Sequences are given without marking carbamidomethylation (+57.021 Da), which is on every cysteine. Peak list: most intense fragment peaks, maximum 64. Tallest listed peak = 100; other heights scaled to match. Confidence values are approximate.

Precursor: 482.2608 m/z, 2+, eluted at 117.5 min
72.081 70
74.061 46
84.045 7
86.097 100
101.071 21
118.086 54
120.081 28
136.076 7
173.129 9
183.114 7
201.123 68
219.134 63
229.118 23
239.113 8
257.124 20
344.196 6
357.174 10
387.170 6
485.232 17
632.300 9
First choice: DLQQFLTV [confident]
Molecular formula: C44H70N10O14; Monoisotopic mass: 962.5073 Da; Intensity explained: 93%; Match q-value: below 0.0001; Protein: Methylenetetrahydrofolate--tRNA-(uracil-5-)-methyltransferase TrmFO (trmFO, P05428); Location: 437-444; Neutral mass: 962.507 Da; Order taken from the database: D1-L2
Peak labels: 118.086 is y1+ | 219.134 is y2+ | 229.118 is b2+ | 357.174 is b3+ | 485.232 is b4+ | 632.300 is b5+ | 201.123 is a2+ | 257.124 is int. QQ | 72.081 is immonium V | 74.061 is immonium T | 84.045 is immonium Q-NH3 | 86.097 is immonium L/I | 101.071 is immonium Q | 120.081 is immonium F

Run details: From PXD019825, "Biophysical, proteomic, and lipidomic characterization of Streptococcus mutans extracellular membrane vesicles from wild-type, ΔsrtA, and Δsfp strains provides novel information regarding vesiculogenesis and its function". The sample was obtained from Streptococcus mutans serotype C. Sample details: material: cytoplasmic membrane; medium: Terleckyj defined medium; genotype: srtA deletion. Digestion enzyme: trypsin. Mass spectrometer: Q Exactive HF.